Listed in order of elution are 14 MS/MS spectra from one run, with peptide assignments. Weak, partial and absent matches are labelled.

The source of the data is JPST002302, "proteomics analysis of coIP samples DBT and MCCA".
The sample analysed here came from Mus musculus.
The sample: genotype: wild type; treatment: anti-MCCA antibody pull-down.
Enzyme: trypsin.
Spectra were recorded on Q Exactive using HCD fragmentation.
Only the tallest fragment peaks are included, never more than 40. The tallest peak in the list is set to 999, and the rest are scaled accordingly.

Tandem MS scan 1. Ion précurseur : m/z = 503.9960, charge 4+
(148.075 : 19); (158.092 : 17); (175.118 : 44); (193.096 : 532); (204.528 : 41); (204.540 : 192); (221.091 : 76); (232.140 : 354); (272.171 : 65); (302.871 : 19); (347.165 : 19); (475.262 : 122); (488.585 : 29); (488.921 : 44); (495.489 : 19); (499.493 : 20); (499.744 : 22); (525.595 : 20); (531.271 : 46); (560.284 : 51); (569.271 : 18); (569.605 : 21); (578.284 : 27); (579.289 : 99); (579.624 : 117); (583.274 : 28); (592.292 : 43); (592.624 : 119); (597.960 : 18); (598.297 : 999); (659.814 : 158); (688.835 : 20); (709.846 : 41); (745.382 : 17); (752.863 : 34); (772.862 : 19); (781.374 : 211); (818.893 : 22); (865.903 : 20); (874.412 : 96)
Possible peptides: unknown

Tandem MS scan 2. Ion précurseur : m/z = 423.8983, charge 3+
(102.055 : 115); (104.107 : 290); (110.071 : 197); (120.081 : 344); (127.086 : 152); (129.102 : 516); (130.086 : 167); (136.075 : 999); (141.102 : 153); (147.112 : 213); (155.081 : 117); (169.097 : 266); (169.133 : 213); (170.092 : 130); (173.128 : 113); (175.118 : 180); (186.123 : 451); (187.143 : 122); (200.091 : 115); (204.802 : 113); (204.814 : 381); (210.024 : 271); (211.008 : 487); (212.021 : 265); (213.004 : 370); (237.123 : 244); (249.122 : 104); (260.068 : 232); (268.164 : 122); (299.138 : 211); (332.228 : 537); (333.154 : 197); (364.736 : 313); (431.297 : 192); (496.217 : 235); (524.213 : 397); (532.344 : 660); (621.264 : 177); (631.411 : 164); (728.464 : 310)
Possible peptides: {"GGTYYPVTVK(cam)K": "90%"}
Mods: carbamidomethylation on K10
Precursor error: -2.7 ppm
Matched intensity: 43%
Bonds covered: 6 of 10
Protein: Methylcrotonoyl-CoA carboxylase beta chain, mitochondrial (Mccc2, Q3ULD5)
Protein positions: 142-152
Marked peaks:
129.10 → y1-H2O
130.09 → y1-NH3
136.08 → immonium Y
147.11 → y1
332.23 → y2
364.74 → y6²⁺
431.30 → y3
524.21 → b5-H2O
532.34 → y4
621.26 → b6-H2O
631.41 → y5
728.46 → y6

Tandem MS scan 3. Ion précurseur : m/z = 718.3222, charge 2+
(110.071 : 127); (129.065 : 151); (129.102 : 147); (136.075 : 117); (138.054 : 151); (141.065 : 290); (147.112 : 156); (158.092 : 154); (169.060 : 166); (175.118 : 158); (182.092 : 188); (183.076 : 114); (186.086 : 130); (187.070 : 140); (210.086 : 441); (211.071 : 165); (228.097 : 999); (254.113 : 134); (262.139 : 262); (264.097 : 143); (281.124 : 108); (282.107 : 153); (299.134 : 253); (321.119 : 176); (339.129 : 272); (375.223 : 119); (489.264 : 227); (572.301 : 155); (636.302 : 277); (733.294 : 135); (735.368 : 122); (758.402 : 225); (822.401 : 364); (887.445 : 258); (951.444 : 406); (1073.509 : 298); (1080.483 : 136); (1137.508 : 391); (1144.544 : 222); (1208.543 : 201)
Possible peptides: {"(ac)-ANAGEESVM(ox)NLDK": "40%"}
Marked peaks:
129.07 → AG internal
129.10 → y1-H2O
147.11 → y1
158.09 → NA-CO internal
169.06 → GE-H2O internal
186.09 → NA internal
187.07 → GE internal
210.09 → b2-H2O
211.07 → b2-NH3
228.10 → b2
262.14 → y2
281.12 → b3-H2O
282.11 → b3-NH3
299.13 → b3
339.13 → b4-NH3
375.22 → y3
489.26 → y4
572.30 → y5-CH4SO
636.30 → y5
735.37 → y6
758.40 → y7-CH4SO
822.40 → y7
887.45 → y8-CH4SO
951.44 → y8
1073.51 → y10-CH4SO
1080.48 → y9
1137.51 → y10
1144.54 → y11-CH4SO
1208.54 → y11

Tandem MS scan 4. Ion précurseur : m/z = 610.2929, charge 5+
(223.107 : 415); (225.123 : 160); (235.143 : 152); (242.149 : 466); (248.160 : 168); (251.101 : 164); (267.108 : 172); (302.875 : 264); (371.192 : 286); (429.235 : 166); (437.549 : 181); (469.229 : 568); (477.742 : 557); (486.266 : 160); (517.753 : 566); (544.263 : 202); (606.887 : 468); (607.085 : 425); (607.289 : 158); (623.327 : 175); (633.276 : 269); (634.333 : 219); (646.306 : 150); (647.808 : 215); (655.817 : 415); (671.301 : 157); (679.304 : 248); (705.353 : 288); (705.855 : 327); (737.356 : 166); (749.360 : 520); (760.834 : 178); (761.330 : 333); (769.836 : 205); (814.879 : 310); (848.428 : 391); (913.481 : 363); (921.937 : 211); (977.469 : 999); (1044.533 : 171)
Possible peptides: {"(fo)-KNWVERNSYSC(cam)SVVHEGLHNHHTTK": "25%"}
Marked peaks:
248.16 → y2
437.55 → y11³⁺
469.23 → b7-H2O²⁺
486.27 → y4
606.89 → parent-NH3⁵⁺
607.09 → parent-NH3⁵⁺ 13C
607.29 → parent-NH3⁵⁺ 13C2
623.33 → y5
655.82 → y11²⁺
705.35 → y12²⁺
705.86 → y12²⁺ 13C
761.33 → b12-H2O²⁺
921.94 → y16²⁺
1044.53 → y9

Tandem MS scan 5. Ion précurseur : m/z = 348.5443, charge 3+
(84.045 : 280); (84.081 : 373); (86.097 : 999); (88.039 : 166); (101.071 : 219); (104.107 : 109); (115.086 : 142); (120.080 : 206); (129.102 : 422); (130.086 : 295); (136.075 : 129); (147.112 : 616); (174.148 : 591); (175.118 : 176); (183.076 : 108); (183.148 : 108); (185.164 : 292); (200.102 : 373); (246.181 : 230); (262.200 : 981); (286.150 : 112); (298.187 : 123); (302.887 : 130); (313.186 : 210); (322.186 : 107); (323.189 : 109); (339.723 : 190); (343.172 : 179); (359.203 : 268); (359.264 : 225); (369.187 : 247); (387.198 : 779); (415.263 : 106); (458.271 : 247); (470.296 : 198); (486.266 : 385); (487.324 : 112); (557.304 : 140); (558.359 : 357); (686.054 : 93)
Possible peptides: {"(ac)-RSTVAQLVK": "85%"}
Mods: acetylation on the N-terminus
Precursor error: -2.3 ppm
Matched intensity: 64%
Bonds covered: 7 of 8
Protein: ATP synthase F(1) complex subunit alpha, mitochondrial (Atp5f1a, Q03265)
Protein positions: 253-261
Marked peaks:
84.05 → immonium Q-NH3
84.08 → immonium K-NH3
86.10 → immonium L/I
101.07 → immonium Q
129.10 → y1-H2O
130.09 → y1-NH3
147.11 → y1
200.10 → AQ internal
246.18 → y2
286.15 → b2
313.19 → AQL internal
359.20 → a3
359.26 → y3
369.19 → b3-H2O
387.20 → b3
458.27 → a4
470.30 → y4-NH3
486.27 → b4
487.32 → y4
557.30 → b5
558.36 → y5

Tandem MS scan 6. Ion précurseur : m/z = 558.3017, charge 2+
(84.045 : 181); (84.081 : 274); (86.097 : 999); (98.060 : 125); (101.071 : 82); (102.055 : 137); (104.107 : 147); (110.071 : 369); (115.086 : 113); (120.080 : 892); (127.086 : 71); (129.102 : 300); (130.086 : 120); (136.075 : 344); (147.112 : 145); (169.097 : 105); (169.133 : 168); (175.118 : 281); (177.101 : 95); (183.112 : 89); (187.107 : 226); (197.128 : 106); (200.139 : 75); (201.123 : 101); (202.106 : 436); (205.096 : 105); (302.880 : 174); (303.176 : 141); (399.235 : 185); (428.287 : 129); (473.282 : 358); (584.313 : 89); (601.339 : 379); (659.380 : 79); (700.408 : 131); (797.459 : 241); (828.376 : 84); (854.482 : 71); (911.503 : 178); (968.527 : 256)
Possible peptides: {"FGGGPVQGLQR": "99%"}
Mods: none
Precursor error: +0.5 ppm
Matched intensity: 58%
Bonds covered: 9 of 10
Protein: Fas-activated serine/threonine kinase (Fastk, Q9JIX9)
Protein positions: 39-49
Cleavage: one end was not made by the enzyme
Marked peaks:
84.05 → immonium Q-NH3
86.10 → immonium L/I
101.07 → immonium Q
120.08 → immonium F
169.13 → PV-CO internal
175.12 → y1
177.10 → a2
197.13 → PV internal
205.10 → b2
303.18 → y2
399.24 → y7²⁺
473.28 → y4
584.31 → y5-NH3
601.34 → y5
700.41 → y6
797.46 → y7
854.48 → y8
911.50 → y9
968.53 → y10

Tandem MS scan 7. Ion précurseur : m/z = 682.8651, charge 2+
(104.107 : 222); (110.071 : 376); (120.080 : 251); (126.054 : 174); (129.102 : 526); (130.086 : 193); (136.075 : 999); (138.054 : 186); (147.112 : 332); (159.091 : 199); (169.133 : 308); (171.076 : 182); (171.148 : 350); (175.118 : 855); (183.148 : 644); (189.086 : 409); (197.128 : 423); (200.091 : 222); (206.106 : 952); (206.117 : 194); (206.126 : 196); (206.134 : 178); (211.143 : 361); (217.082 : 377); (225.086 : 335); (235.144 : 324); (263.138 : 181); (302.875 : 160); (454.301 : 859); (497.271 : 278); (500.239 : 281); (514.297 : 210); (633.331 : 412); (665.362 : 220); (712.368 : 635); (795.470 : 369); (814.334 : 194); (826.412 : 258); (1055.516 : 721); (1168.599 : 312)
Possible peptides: no confident match

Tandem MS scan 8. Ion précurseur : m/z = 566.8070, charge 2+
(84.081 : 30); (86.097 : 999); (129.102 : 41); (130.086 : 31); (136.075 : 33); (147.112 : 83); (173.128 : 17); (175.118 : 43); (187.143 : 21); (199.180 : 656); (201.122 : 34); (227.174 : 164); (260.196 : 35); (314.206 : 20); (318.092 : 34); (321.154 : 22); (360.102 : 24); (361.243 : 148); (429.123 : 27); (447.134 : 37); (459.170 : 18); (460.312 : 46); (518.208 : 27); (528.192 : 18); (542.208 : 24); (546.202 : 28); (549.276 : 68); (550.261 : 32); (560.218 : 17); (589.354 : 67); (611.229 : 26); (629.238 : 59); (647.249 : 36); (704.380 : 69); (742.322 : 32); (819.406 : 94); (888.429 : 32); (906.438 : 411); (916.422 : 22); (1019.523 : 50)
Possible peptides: {"LLSN(deam)DEVTIK": "99%"}
Mods: deamidation on N4
Precursor error: -2.5 ppm
Matched intensity: 85%
Bonds covered: 9 of 9
Protein: TFG protein (Tfg, Q9Z1A1)
Protein positions: 48-57
Marked peaks:
84.08 → immonium K-NH3
86.10 → immonium L/I
129.10 → y1-H2O
130.09 → y1-NH3
147.11 → y1
173.13 → LS-CO internal
199.18 → a2
201.12 → LS internal
227.17 → b2
260.20 → y2
314.21 → b3
318.09 → SN(deam)D internal
360.10 → N(deam)DE internal
361.24 → y3
447.13 → SN(deam)DE internal
459.17 → N(deam)DEV internal
460.31 → y4
589.35 → y5
704.38 → y6
819.41 → y7
888.43 → y8-H2O
906.44 → y8
1019.52 → y9

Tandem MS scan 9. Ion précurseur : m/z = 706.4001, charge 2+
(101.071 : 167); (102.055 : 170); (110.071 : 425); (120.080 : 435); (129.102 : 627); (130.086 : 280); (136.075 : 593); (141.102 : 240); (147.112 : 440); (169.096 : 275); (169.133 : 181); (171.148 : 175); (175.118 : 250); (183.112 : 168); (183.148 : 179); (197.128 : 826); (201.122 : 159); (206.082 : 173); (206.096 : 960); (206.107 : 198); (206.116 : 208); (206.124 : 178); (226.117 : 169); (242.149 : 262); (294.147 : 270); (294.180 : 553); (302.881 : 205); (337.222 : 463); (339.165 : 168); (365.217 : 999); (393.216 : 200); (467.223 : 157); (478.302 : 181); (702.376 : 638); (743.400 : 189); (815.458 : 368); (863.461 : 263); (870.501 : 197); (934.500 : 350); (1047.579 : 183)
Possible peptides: {"(+26)-LGPALATGNVVVM(ox)K": "90%"}
Mods: an acetaldehyde adduct on the N-terminus and oxidation on M13
Precursor error: -3.4 ppm
Matched intensity: 47%
Bonds covered: 8 of 13
Protein: Aldehyde dehydrogenase, mitochondrial (Aldh2, P47738)
Protein positions: 198-211
Marked peaks:
129.10 → y1-H2O
130.09 → y1-NH3
147.11 → y1
169.13 → a2
197.13 → b2
226.12 → GPA internal
294.15 → y2
294.18 → b3
337.22 → a4
365.22 → b4
393.22 → y3
478.30 → b5
863.46 → y8
870.50 → y9-CH4SO
934.50 → y9
1047.58 → y10

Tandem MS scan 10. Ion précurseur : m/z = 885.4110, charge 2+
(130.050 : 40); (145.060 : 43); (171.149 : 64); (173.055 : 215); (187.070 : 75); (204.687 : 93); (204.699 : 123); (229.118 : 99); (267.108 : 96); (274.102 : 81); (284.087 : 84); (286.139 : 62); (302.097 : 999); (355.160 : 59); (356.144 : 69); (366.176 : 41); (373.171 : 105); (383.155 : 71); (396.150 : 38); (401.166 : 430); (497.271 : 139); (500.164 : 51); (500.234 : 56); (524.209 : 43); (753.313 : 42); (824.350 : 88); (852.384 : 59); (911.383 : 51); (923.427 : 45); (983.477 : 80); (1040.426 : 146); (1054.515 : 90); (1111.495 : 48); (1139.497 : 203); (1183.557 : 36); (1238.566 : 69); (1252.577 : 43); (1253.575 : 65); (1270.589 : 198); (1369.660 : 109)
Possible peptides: {"DGEVVSEATQQ(deam)QHEVL": "35%", "DGEVVSEATQQQ(deam)HEVL": "35%", "DGEVVSEATQ(deam)QQHEVL": "30%"}
The fragments leave the site open.
Protein: Desmin (Des, P31001)
Protein positions: 454-469
Marked peaks (first sequence):
145.06 → a2
173.06 → b2
187.07 → GE internal
229.12 → EV internal
267.11 → HE internal
274.10 → a3
284.09 → b3-H2O
286.14 → GEV internal
302.10 → b3
366.18 → HEV internal
373.17 → a4
383.16 → b4-H2O
401.17 → b4
497.27 → y4
500.23 → b5
524.21 → Q(deam)QHE internal
983.48 → y8
1054.52 → y9
1183.56 → y10
1252.58 → y11-H2O
1253.58 → y11-H2O 13C
1270.59 → y11
1369.66 → y12

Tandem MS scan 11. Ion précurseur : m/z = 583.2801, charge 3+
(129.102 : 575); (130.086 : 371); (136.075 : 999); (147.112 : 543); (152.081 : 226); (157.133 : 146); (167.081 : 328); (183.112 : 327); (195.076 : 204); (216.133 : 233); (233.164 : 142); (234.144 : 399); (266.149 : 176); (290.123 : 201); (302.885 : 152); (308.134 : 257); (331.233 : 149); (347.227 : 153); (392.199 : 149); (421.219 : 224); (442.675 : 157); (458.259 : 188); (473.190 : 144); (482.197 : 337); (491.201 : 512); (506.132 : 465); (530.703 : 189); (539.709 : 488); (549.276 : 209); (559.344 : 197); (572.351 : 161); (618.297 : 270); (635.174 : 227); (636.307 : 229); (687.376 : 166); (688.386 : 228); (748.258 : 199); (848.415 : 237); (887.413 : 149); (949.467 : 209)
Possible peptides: {"(ac)-HQIQSYTC(cam)EIDALK": "90%"}
Mods: acetylation on the N-terminus and carbamidomethylation on C8
Precursor error: -3.6 ppm
Matched intensity: 47%
Bonds covered: 10 of 13
Protein: Desmin (Des, P31001)
Protein positions: 325-338
Marked peaks:
129.10 → y1-H2O
130.09 → y1-NH3
136.08 → immonium Y
147.11 → y1
152.08 → a1
290.12 → b2-H2O
308.13 → b2
331.23 → y3
421.22 → b3
549.28 → b4
559.34 → y5
618.30 → b5-H2O
636.31 → b5
688.39 → y6
848.42 → y7
949.47 → y8

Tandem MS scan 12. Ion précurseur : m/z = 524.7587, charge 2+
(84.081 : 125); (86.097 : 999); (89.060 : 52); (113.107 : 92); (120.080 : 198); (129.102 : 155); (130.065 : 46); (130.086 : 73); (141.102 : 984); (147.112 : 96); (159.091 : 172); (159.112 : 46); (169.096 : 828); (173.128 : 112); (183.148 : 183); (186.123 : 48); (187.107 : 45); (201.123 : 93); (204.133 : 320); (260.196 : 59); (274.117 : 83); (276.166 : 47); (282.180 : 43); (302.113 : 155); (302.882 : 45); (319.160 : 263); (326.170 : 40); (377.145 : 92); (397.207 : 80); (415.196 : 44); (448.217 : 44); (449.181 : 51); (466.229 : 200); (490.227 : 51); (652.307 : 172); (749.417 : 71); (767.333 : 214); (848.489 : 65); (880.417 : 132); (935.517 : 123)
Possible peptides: {"(+26)-AAIDWFDGK": "85%"}
Mods: an acetaldehyde adduct on the N-terminus
Precursor error: +0.3 ppm
Matched intensity: 82%
Bonds covered: 7 of 8
Marked peaks:
84.08 → immonium K-NH3
86.10 → immonium L/I
120.08 → immonium F
129.10 → y1-H2O
130.09 → y1-NH3
141.10 → a2
147.11 → y1
159.09 → immonium W
169.10 → b2
186.12 → y2-H2O
187.11 → y2-NH3
204.13 → y2
274.12 → DW-CO internal
282.18 → b3
302.11 → DW internal
319.16 → y3
397.21 → b4
415.20 → IDW internal
448.22 → y4-H2O
449.18 → DWF internal
466.23 → y4
652.31 → y5
767.33 → y6
880.42 → y7

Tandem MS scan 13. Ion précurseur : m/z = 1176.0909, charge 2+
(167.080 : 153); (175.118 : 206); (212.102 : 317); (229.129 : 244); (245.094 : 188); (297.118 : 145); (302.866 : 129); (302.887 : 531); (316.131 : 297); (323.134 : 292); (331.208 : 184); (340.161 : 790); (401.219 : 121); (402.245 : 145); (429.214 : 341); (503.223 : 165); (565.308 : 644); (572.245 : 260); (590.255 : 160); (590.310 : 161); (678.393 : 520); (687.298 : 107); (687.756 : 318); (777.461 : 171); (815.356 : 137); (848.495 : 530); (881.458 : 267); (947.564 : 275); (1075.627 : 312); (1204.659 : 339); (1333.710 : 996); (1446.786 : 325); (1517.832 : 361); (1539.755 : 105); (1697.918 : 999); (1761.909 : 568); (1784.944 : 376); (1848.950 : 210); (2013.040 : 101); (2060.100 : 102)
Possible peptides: {"(+26)-QGQYSPM(ox)AIEEQVAVIYAGVR": "85%"}
Mods: an acetaldehyde adduct on the N-terminus and oxidation on M7
Precursor error: +1.9 ppm
Matched intensity: 82%
Bonds covered: 17 of 20
Protein: ATP synthase F(1) complex subunit alpha, mitochondrial (Atp5f1a, Q03265)
Protein positions: 473-493
Marked peaks:
175.12 → y1
212.10 → b2
245.09 → PM(ox) internal
316.13 → PM(ox)A internal
323.13 → b3-NH3
331.21 → y3
340.16 → b3
402.25 → y4
429.21 → PM(ox)AI internal
503.22 → b4
565.31 → y5
572.25 → b5-H2O
590.26 → b5
678.39 → y6
687.30 → PM(ox)AIEE internal
777.46 → y7
848.50 → y8
881.46 → y16²⁺
947.56 → y9
1075.63 → y10
1204.66 → y11
1333.71 → y12
1446.79 → y13
1517.83 → y14
1697.92 → y16-CH4SO
1761.91 → y16
1784.94 → y17-CH4SO
1848.95 → y17

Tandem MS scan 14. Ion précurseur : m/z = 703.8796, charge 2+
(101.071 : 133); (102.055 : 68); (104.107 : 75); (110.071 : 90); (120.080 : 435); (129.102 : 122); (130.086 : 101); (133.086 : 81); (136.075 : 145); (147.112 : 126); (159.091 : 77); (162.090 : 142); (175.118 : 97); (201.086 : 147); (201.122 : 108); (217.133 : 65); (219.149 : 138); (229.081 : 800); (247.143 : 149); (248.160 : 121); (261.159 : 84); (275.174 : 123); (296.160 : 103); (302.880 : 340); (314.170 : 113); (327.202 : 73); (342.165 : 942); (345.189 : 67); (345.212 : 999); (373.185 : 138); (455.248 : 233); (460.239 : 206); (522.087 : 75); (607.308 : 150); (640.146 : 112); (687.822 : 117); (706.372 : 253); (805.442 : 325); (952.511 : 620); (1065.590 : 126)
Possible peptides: {"(ac)-ADLIFVVFDPTK": "85%"}
Mods: acetylation on the N-terminus
Precursor error: -3.3 ppm
Matched intensity: 74%
Bonds covered: 10 of 11
Protein: Sarcalumenin (Srl, Q7TQ48)
Protein positions: 217-228
Marked peaks:
120.08 → immonium F
129.10 → y1-H2O
130.09 → y1-NH3
147.11 → y1
201.09 → a2
219.15 → FV-CO internal
229.08 → b2
247.14 → FV internal
248.16 → y2
261.16 → IF internal
314.17 → a3
327.20 → y3-H2O
342.17 → b3
345.21 → y3
455.25 → b4
460.24 → y4
607.31 → y5
706.37 → y6
805.44 → y7
952.51 → y8
1065.59 → y9